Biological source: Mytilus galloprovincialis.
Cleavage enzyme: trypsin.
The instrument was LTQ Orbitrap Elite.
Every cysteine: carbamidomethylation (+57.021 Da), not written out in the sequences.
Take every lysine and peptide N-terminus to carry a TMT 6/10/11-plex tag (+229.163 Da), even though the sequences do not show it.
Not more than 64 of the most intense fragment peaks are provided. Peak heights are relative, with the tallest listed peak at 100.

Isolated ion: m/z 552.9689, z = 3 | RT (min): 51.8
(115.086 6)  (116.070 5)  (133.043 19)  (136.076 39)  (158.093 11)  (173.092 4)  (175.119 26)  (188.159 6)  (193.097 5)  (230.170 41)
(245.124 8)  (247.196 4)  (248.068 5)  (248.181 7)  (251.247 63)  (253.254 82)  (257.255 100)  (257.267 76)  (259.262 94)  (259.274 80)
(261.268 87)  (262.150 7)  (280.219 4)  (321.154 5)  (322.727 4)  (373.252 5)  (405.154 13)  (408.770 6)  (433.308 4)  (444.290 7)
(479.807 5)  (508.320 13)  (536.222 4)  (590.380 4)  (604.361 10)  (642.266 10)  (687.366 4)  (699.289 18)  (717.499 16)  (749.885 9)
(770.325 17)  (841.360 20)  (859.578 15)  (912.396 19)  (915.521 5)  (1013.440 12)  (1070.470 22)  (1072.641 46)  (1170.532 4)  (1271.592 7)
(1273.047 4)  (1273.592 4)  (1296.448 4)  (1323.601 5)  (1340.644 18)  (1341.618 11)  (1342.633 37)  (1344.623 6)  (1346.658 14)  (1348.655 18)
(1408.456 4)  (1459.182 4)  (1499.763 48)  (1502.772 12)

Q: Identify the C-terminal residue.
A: Residue: arginine (R).

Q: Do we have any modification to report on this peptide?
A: Modifications to report: none.

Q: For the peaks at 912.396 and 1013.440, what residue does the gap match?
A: The distance between the peaks is 101.044, which fits the residue mass of threonine (T), 101.048.

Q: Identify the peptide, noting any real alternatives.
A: KGTAAAGGYCSR
How sure: very high

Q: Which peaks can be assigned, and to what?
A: 133.043 is immonium C(cam), 136.076 is immonium Y, 158.093 is y1-NH3, 175.119 is y1, 230.170 is intact tag, 245.124 is y2-NH3, 262.150 is y2, 322.727 is b2++, 373.252 is b3++, 405.154 is y3-NH3, 408.770 is b4++, 444.290 is b5++, 479.807 is b6++, 508.320 is b7++, 642.266 is y5, 699.289 is y6, 717.499 is a3, 770.325 is y7, 841.360 is y8, 912.396 is y9, 1013.440 is y10, 1070.470 is y11, 1072.641 is b8

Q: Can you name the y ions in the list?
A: y1, y2, y5, y6, y7, y8, y9, y10 and y11.

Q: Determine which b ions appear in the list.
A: b2, b3, b4, b5, b6, b7 and b8.